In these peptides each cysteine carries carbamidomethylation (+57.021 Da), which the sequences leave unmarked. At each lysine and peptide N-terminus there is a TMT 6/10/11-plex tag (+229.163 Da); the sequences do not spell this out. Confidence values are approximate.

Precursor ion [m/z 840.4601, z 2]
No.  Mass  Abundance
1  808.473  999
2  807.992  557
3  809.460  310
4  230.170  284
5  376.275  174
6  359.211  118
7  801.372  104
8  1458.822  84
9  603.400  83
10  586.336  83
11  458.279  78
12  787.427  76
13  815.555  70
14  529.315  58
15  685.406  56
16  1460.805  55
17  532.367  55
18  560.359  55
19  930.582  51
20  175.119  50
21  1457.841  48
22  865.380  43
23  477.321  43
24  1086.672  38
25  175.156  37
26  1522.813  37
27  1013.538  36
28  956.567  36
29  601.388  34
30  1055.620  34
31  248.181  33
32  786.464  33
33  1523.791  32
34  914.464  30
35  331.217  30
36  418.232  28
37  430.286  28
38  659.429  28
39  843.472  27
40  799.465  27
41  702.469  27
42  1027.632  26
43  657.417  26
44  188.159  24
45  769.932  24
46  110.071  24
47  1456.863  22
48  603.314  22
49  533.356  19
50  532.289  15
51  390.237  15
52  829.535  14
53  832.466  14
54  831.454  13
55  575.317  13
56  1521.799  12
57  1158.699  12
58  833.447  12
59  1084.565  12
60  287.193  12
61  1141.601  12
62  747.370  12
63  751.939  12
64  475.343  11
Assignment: GMGGAM(ox)DLVAGVK, 90%
Modifications: oxidation on M6
Chemical formula: C66[13C]8H128N16[15N]2O21S2
Precursor mass error: -5.7 ppm
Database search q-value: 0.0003
Taxon: Qipengyuania flava
Identified fragments: 230.170 intact tag | 287.193 b1 | 376.275 y1 | 390.237 a2 | 418.232 b2 | 475.343 y2 | 532.367 y3 | 575.317 a5 | 603.314 b5 | 603.400 y4 | 702.469 y5 | 801.372 b7-CH4SO | 815.555 y6 | 831.454 p-H2O^2 | 865.380 b7 | 914.464 b8-CH4SO | 930.582 y7 | 1084.565 b10-CH4SO

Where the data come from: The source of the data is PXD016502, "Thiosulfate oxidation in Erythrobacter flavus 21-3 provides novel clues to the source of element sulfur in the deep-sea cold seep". The sample under study is from Qipengyuania flava. The study asks how the cold-seep bacterium Erythrobacter flavus 21-3, which lacks the Sox complex, oxidises thiosulfate and makes zero-valent sulfur. TMT proteomics compared cells grown in 2216E medium with or without 40 mM thiosulfate, harvested at 18 h and 36 h, in three biological replicates. Candidate genes were then tested with knockout mutants. The sample: strain: 21-3; genome: CP032228; material: cells; genotype: wild type; medium: 2216E marine broth in artificial seawater. Cleavage enzyme: trypsin. Acquired on Q Exactive Plus with HCD.